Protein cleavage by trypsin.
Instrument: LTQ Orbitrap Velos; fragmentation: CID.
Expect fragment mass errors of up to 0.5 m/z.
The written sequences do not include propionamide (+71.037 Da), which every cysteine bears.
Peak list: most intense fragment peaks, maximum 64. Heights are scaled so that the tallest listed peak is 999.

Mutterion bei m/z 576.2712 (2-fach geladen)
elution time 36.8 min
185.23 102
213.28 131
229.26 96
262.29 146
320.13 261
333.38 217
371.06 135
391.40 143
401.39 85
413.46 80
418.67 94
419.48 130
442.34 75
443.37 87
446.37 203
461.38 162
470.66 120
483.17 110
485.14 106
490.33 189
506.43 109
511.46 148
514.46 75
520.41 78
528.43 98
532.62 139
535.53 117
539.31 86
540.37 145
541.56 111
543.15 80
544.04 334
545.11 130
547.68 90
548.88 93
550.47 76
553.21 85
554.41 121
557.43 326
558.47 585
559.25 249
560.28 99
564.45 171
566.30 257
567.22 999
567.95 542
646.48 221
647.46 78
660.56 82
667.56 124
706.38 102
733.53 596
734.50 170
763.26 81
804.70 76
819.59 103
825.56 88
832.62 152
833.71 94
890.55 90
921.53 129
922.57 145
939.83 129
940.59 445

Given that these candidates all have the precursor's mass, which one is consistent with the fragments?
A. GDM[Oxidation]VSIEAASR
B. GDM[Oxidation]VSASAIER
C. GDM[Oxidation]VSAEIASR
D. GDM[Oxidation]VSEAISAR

The answer is C. Looking at matched b and y ions, we get 12 for A, 8 for B, 14 for C and 12 for D.

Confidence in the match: high
Identified fragments:
- 262.29: y2
- 320.13: b3
- 333.38: y3
- 446.37: y4
- 490.33: y9^2+
- 506.43: b5
- 567.22: prec-H2O^2+
- 646.48: y6
- 647.46: y6 isotope
- 706.38: b7
- 733.53: y7
- 734.50: y7 isotope
- 819.59: b8
- 832.62: y8
- 833.71: y8 isotope
- 890.55: b9